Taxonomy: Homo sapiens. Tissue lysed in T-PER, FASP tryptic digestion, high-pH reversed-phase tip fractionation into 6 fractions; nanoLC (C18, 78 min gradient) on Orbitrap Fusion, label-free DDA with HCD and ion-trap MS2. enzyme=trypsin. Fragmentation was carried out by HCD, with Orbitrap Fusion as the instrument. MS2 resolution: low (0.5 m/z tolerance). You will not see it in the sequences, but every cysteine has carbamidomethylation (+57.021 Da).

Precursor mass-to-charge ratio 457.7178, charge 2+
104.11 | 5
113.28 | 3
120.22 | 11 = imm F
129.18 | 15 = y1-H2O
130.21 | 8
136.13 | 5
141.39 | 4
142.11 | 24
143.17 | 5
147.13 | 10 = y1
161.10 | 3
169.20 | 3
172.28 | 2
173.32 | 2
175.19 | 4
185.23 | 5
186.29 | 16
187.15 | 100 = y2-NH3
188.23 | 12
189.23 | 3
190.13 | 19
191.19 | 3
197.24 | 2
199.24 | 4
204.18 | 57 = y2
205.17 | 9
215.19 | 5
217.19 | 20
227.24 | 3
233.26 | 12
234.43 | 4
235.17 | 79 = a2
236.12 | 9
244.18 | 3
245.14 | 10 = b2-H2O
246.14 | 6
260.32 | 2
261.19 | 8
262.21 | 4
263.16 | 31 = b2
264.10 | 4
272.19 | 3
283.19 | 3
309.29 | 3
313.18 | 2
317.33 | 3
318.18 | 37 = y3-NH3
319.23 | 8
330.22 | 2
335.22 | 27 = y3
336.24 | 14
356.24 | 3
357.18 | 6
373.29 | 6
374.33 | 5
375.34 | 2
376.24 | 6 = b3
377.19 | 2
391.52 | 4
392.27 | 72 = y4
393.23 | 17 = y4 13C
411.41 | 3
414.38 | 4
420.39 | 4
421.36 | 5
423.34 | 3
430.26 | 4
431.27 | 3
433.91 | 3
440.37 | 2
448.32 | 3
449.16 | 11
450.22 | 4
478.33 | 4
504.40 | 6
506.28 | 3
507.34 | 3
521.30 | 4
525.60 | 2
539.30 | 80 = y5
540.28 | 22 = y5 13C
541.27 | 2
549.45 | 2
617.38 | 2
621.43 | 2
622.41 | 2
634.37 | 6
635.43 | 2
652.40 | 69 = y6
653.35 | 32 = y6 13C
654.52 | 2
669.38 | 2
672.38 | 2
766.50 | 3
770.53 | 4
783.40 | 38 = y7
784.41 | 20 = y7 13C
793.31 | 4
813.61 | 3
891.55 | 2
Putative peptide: MMLFGMGK [0.99]
PTMs: none | Calculated mass: 913.4224 Da | Explained intensity: 64% | Bonds covered: 7 of 7 | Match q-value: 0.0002 | Precursor neutral mass: 913.421 Da